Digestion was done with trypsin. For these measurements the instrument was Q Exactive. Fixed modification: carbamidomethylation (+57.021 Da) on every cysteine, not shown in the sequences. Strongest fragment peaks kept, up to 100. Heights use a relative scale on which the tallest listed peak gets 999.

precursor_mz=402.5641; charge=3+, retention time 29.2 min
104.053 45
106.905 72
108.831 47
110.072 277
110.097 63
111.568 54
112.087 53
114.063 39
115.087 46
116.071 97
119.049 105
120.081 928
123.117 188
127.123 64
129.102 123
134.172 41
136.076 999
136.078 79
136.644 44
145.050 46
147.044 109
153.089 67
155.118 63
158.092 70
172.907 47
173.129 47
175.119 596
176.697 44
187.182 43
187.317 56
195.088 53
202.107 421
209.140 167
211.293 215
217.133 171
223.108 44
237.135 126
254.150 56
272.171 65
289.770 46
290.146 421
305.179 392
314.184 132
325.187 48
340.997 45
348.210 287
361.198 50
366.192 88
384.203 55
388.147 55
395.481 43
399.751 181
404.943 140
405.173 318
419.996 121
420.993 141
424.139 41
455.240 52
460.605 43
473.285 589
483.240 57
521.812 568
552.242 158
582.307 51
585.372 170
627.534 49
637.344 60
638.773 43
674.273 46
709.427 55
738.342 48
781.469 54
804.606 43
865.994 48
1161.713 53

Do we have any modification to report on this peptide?
No modification to report.

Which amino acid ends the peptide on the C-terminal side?
R = arginine.

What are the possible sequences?
YPFGRPTIVR
ID confidence: 0.99
Lower-ranked matches: -

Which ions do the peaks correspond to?
175.119 -> y1+, 585.372 -> y5+, 399.751 -> y7++, 473.285 -> y8++, 521.812 -> y9++, 348.210 -> y9+++, 158.092 -> y1-NH3+, 781.469 -> y7-NH3+, 361.198 -> int(FGR), 112.087 -> imm. R-NH3, 120.081 -> imm. F, 136.076 -> imm. Y